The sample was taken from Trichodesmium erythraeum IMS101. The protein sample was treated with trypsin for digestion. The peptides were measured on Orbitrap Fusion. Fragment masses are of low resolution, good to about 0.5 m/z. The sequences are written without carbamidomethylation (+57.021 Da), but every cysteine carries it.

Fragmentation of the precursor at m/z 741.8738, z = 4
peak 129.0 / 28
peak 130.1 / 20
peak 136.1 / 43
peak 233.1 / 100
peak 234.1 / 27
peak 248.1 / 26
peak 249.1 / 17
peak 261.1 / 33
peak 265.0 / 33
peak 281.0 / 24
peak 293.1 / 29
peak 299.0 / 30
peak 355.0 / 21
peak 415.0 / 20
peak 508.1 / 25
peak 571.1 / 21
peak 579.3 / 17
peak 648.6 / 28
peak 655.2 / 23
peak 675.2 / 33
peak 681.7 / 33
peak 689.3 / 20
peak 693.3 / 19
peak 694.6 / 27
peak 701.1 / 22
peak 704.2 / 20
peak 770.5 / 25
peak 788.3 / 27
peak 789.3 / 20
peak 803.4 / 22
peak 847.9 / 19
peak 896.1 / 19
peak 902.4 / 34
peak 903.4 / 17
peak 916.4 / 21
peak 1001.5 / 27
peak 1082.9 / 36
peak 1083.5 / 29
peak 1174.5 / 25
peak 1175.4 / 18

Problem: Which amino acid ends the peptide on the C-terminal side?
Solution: Lysine, K.

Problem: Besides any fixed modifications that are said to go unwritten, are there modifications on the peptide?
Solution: Reportable modification: yes; oxidation on M6.

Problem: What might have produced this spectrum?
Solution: FIYETM[Oxidation]YILRPDMTEEKVEQAITK (prob. 85%); else FIYETMYILRPDM[Oxidation]TEEKVEQAITK (prob. 15%)
These differ only in where the modification sits.

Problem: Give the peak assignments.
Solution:
248.1: y2+
689.3: y6+
788.3: y7+
916.4: y8+
1174.5: y10+
704.2: y12++
508.1: y13+++
1001.5: y17++
1082.9: y18++
847.9: y21+++
902.4: y22+++
261.1: b2+
896.1: b14++
129.0: y1-H2O+
233.1: a2+
136.1: immonium Y
1175.4: y10+ iso1

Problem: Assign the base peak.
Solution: m/z: 233.1 | Ion: a2+ | Description: the first 2 residues (FI), charge 1+, minus CO

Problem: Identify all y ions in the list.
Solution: y2, y6, y7, y8, y10, y12, y13, y17, y18, y21 and y22.

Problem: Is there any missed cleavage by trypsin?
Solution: 1, located after K17.